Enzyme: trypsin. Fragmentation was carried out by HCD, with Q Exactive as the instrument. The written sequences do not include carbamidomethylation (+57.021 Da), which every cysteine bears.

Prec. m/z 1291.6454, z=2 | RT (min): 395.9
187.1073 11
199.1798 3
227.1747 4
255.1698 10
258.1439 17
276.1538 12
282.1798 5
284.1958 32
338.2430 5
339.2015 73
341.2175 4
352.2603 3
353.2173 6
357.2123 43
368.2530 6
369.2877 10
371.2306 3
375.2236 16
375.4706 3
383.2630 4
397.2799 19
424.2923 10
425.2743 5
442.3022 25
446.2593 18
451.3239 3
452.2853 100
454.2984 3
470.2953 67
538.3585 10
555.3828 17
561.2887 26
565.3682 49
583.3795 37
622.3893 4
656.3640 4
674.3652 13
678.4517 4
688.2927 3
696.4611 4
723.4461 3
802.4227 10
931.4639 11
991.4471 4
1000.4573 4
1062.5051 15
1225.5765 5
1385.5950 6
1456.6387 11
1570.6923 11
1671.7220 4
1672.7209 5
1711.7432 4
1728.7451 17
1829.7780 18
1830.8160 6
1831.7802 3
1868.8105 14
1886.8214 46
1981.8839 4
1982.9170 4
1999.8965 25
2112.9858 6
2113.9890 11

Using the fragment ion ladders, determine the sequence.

From precursor m/z 1291.6454 and charge 2+, the neutral mass comes to 2581.276 Da.

For the y series, read from the C-terminus and start from water plus a proton (19.018):
y2 276.1538: +257.1360 = a gap consistent with A + W, or E + K, or R + T
y3 375.2236: +99.0698 = V
y4 446.2593: +71.0357 = A
y5 561.2887: +115.0294 = D
y6 674.3652: +113.0765 = L/I
y7 802.4227: +128.0575 = Q
y8 931.4639: +129.0412 = E
y9 1062.5051: +131.0412 = M
y10 1225.5765: +163.0714 = Y
y11 1385.5950: +160.0185 = C(+57.02)
y12 1456.6387: +71.0437 = A
y13 1570.6923: +114.0536 = N
y14 1671.7220: +101.0297 = T
y15 1728.7451: +57.0231 = G
y16 1829.7780: +101.0329 = T
y18 1999.8965: +170.1185 = a gap consistent with A + V, or G + L/I
y19 2112.9858: +113.0893 = L/I
Delta (MH+ - last y): 469.30 = a gap, not read here

b series from the N-terminal end, starting value H+ (1.007):
b2 187.1073: +186.1000 = a gap consistent with S + V
b4 357.2123: +170.1050 = a gap consistent with A + V, or G + L/I
b5 470.2953: +113.0830 = L/I
b6 583.3795: +113.0842 = L/I
b7 696.4611: +113.0816 = L/I

Across the two ladders, b 696.4611 to the complement of y 1829.7780: 57.05 = G

Putting the steps together: [186.1000][170.1050]LLLGTGTNACYMEQLDAV[257.1360]. This is not a full sequence. Leu and Ile weigh the same, so both are written L.

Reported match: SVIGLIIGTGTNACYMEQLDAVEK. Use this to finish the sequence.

SV accounts for the 186.1000 gap (calc. 186.100).
IG accounts for the 170.1050 gap (calc. 170.106).
EK accounts for the 257.1360 gap (calc. 257.138).
Total: 2581.277 Da calculated, 2581.276 Da from the precursor.

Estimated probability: 99%
Peaks accounted for: 276.1538 (y2); 375.2236 (y3); 446.2593 (y4); 561.2887 (y5); 674.3652 (y6); 802.4227 (y7); 931.4639 (y8); 1062.5051 (y9); 1225.5765 (y10); 1385.5950 (y11); 1456.6387 (y12); 1570.6923 (y13); 1671.7220 (y14); 1728.7451 (y15); 1829.7780 (y16); 1886.8214 (y17); 1999.8965 (y18); 1000.4573 (y18(2+)); 2112.9858 (y19); 187.1073 (b2); 357.2123 (b4); 470.2953 (b5); 583.3795 (b6); 696.4611 (b7); 258.1439 (y2-18); 656.3640 (y6-18); 1711.7432 (y15-17); 1868.8105 (y17-18); 1981.8839 (y18-18); 991.4471 (y18-18(2+)); 282.1798 (b3-18); 339.2015 (b4-18); 452.2853 (b5-18); 565.3682 (b6-18); 678.4517 (b7-18); 442.3022 (a5); 555.3828 (a6); 199.1798 (LI-28 internal); 227.1747 (LI internal); 284.1958 (IGL internal); 383.2630 (VIGL internal); 397.2799 (IGLI internal); 1672.7209 (y14 isotope); 2113.9890 (y19 isotope)